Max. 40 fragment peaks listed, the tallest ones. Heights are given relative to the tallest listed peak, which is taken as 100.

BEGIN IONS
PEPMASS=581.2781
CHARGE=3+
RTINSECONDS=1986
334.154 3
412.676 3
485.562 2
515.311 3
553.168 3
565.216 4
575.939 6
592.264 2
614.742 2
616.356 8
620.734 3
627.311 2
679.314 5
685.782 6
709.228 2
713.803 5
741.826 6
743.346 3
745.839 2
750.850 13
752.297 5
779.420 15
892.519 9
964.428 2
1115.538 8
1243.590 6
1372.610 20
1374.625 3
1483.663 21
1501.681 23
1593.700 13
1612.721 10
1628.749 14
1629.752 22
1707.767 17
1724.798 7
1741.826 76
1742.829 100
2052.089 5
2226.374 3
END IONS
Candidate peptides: no reliable match
Observed mass: 1740.812 Da

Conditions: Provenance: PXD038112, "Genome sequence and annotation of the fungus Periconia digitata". Sample origin: Periconia digitata. Recorded for this sample: strain: Y3 (CNCM I-4278); material: mycelium. Proteolytic enzyme: trypsin. Data acquired on timsTOF Pro.